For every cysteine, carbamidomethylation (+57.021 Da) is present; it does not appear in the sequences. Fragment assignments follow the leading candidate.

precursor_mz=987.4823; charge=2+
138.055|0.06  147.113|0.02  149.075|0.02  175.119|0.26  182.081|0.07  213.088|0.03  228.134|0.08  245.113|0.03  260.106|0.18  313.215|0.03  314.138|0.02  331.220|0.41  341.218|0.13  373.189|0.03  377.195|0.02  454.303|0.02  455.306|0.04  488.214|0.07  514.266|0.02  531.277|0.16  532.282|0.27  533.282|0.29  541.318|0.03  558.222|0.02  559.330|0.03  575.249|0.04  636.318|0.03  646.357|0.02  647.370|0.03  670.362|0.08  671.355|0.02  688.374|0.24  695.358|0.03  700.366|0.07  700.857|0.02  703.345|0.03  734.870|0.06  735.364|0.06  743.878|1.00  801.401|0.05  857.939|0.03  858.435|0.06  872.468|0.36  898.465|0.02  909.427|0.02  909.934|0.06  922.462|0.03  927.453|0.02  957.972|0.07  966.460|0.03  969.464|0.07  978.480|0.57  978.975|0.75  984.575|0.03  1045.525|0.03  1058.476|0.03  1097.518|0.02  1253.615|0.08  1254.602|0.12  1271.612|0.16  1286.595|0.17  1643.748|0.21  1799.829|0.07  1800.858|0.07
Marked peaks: [(175.119, "y1"), (260.106, "b2"), (331.220, "y2"), (373.189, "b3"), (488.214, "b4"), (514.266, "y8-H2O^2"), (541.318, "y4-H2O"), (558.222, "b5-NH3"), (559.330, "y4"), (575.249, "b5"), (636.318, "y10^2"), (670.362, "y5-H2O"), (671.355, "y5-NH3"), (688.374, "y5"), (700.366, "y11^2"), (703.345, "b6"), (734.870, "y12-H2O^2"), (735.364, "y12-NH3^2"), (743.878, "y12^2"), (801.401, "y13^2"), (857.939, "y14^2"), (898.465, "y7-H2O"), (978.480, "precursor-H2O^2"), (978.975, "precursor-NH3^2"), (1045.525, "y8"), (1058.476, "b9"), (1253.615, "y10-H2O"), (1254.602, "y10-NH3"), (1271.612, "y10"), (1286.595, "b11"), (1643.748, "b14"), (1799.829, "b15")]
Putative peptide: MQIDSKPEELDELDRR
Chance of being right: 0.99
Modifications: none | Calculated mass: 1972.9524 Da | Precursor error: -1.2 ppm | Share of listed intensity explained: 69% | Bonds covered: 11 of 15 | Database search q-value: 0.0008 | Observed mass: 1972.950 Da | Residues the ladder does not order: M1-Q2, P7-E8, L10-D11, L13-D14

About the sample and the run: The sample material stems from Methylocystis hydrogenophila. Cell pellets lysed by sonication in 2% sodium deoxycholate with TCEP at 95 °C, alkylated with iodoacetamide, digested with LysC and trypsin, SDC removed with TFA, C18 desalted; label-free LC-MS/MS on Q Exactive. Experimental condition: strain: SC2; material: cells. Digestion was done with trypsin. Mass spectrometer used: Q Exactive.